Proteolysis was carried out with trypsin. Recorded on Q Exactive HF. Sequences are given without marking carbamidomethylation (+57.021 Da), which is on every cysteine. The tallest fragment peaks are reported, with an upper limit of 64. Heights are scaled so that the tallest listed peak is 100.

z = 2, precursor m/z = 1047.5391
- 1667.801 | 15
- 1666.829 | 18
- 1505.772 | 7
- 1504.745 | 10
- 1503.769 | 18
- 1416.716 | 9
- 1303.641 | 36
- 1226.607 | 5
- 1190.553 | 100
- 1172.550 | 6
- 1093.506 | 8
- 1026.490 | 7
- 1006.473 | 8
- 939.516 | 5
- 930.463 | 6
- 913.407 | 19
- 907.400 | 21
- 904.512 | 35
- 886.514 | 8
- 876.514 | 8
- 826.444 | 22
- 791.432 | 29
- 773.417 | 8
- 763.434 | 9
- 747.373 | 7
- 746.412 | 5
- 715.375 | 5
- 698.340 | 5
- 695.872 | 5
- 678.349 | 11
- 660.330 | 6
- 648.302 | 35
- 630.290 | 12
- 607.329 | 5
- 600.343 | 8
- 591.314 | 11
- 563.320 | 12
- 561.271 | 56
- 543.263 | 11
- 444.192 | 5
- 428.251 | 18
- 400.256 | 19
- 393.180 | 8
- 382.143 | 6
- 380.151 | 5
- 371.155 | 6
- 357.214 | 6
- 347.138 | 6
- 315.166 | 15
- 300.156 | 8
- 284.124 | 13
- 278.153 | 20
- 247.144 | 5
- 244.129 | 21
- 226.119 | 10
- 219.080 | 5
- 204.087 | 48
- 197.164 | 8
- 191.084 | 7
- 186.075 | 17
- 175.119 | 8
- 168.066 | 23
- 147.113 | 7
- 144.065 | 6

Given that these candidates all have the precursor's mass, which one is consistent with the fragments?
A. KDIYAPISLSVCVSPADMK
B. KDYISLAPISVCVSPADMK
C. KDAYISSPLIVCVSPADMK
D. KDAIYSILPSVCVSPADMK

Answer: D, KDAIYSILPSVCVSPADMK. Matched b and y ion counts: 13 for A, 12 for B, 14 for C and 21 for D.

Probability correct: 0.99
Peak annotations: {"y11": 1190.55, "y5": 561.27, "y12": 1303.64, "b8": 904.51, "y6": 648.30, "b7": 791.43, "b2": 244.13, "y8": 907.40, "y2": 278.15, "a4": 400.26, "y14": 1503.77, "b4": 428.25, "y15": 1666.83, "b3": 315.17, "internal PAD": 284.12, "y6-H2O": 630.29, "a5": 563.32, "b5": 591.31, "b6": 678.35, "y5-H2O": 543.26, "b2-H2O": 226.12, "a7": 763.43, "y13": 1416.72, "b8-H2O": 886.51, "internal DAI": 300.16, "b7-H2O": 773.42, "y9": 1006.47, "y10": 1093.51, "a8": 876.51, "y3": 393.18, "y7": 747.37, "y1": 147.11, "b6-H2O": 660.33, "y11-H2O": 1172.55, "internal SPAD": 371.16, "internal SVC": 347.14, "internal PSVC": 444.19, "b13-NH3 2+": 715.38}